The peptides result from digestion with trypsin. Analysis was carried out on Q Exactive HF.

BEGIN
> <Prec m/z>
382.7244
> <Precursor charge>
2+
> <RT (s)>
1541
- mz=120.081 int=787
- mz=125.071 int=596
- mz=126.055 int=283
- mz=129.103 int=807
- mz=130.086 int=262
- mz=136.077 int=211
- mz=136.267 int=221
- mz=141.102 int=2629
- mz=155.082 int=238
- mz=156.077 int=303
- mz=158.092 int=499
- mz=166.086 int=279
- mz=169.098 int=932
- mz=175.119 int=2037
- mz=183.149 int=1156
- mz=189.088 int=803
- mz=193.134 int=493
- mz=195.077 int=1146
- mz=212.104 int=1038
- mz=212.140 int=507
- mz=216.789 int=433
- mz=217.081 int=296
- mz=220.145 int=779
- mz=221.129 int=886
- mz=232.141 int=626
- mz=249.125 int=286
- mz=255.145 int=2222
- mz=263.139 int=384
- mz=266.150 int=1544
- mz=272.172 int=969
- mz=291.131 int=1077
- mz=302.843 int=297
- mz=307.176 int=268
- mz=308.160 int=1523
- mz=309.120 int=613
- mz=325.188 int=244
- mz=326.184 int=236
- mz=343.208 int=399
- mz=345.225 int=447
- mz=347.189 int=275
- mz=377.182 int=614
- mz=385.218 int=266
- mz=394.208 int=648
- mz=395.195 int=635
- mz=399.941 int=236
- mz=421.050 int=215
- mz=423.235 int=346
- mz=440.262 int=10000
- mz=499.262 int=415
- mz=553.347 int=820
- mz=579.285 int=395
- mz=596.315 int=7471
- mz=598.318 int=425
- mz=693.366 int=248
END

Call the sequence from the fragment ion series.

The precursor m/z of 382.7244 at charge 2+ translates to a neutral mass of 763.434 Da.

y ladder from the C-terminus, baseline water + proton = 19.018:
y1 175.119: +156.101 = R
y2 272.172: +97.053 = P
y3 343.208: +71.036 = A
y4 440.262: +97.054 = P
y5 553.347: +113.085 = L/I
Remainder from the last y ion to MH+: 211.09 = a gap that could be N + P

b ions: N-terminus first, starting mass one proton (1.007):
b2 212.104: +211.097 = a gap that could be N + P
b3 325.188: +113.084 = L/I

Reading, N- to C-terminus: {211.097}LPAPR (unresolved stretches are given as masses). L stands for leucine or isoleucine, which have the same mass.

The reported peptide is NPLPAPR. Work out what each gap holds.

NP accounts for the 211.097 gap (calc. 211.096).
Whole peptide: calculated 763.434 Da, measured 763.434.

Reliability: secure
What each peak is: [(175.119, "y1"), (272.172, "y2"), (343.208, "y3"), (440.262, "y4"), (553.347, "y5"), (212.104, "b2"), (325.188, "b3"), (158.092, "y1-NH3"), (255.145, "y2-NH3"), (326.184, "y3-NH3"), (423.235, "y4-NH3"), (195.077, "b2-NH3"), (307.176, "b3-H2O"), (308.160, "b3-NH3"), (141.102, "int(PA-CO)"), (169.098, "int(PA)"), (266.150, "int(PAP)")]